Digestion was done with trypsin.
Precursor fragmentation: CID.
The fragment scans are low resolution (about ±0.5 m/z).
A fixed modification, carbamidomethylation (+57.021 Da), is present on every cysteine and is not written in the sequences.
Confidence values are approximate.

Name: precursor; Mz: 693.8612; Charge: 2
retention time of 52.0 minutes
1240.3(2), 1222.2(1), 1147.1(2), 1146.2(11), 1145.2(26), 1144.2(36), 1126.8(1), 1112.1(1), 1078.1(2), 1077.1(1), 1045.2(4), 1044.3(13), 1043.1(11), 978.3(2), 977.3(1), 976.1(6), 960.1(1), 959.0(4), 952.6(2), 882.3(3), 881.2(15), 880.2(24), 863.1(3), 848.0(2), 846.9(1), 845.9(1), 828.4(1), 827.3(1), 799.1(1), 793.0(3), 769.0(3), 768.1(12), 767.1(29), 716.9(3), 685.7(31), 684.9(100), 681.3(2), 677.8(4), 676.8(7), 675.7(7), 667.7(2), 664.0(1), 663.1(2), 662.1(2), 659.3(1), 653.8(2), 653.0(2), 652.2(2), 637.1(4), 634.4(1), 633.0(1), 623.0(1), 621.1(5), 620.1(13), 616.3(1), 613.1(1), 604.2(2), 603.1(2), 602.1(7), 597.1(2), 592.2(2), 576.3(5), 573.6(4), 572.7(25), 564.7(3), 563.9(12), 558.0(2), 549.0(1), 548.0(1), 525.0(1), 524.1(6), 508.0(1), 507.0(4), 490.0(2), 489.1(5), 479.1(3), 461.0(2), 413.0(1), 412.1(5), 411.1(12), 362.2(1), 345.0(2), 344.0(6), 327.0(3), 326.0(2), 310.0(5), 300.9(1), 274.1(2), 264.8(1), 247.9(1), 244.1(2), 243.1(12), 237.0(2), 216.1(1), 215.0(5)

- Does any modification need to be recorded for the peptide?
  Modifications to report: none.

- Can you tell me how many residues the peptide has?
  11 residues.

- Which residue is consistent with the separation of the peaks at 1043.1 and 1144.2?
  The distance between the peaks is 101.1, which fits the residue mass of threonine (T), 101.0.

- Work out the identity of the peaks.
  y2	310.0
y3	411.1
y4	524.1
y5	653.0
y6	767.1
y7	880.2
y8	1043.1
y9	1144.2
y9^2	572.7
y10^2	637.1
b2	243.1
b3	344.0
b5	620.1
b8	976.1
b10	1240.3
b3-H2O	326.0
b4-H2O	489.1
b5-H2O	602.1
a2	215.0
a4	479.1
a5	592.2
parent-H2O^2	684.9
y4 iso1	525.0
b5-H2O iso1	603.1
b5 iso1	621.1
y6 iso1	768.1
y7 iso1	881.2
y9 iso1	1145.2

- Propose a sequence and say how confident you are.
  #1 LETYINEITYK (99%)

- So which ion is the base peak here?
  m/z 684.9 represents parent-H2O^2, namely the whole peptide after loss of water.

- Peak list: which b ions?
  b2, b3, b5, b8 and b10.